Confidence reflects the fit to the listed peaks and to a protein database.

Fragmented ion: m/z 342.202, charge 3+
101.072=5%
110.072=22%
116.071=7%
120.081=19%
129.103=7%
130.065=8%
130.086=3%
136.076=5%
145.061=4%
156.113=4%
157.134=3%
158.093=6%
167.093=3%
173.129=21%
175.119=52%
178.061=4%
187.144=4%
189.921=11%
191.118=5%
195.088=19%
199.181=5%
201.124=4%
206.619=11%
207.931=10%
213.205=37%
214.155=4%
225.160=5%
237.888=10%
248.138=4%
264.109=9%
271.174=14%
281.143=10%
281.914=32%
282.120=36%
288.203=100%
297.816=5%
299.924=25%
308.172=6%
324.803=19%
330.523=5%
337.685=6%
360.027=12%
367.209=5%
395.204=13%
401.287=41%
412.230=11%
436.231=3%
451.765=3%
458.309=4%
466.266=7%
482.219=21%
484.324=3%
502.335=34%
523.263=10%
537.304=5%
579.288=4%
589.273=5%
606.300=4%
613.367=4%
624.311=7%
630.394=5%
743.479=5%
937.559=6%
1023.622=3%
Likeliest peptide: SGHIQTLLR
Chance of being right: 0.99
Other candidates: none close
Modifications: none | Calculated monoisotopic mass: 1023.5825 Da | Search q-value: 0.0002 | Order taken from the database: none
Fragment assignments: 101.072 Imm-Q; 110.072 Imm-H; 145.061 b2; 158.093 y1-NH3; 167.093 internal GH-CO; 175.119 y1; 195.088 internal GH; 264.109 b3-H2O; 271.174 y2-NH3; 282.120 b3; 288.203 y2; 308.172 internal GHI; 367.209 a4; 395.204 b4; 401.287 y3; 436.231 internal GHIQ; 484.324 y4-H2O; 502.335 y4; 523.263 b5; 606.300 b6-H2O; 613.367 y5-NH3; 624.311 b6; 630.394 y5; 743.479 y6; 937.559 y8

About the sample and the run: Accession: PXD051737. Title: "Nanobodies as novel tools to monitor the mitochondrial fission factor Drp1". Species of origin: Homo sapiens. Sample conditions: strain: HEK293; material: cell lysate pull-down (bound fraction); extract: nanotrap immunoprecipitation. Proteins were subjected to digestion with trypsin. Instrument: Q Exactive HF. The software merged each recognised isotope cluster into one peak at charge 1.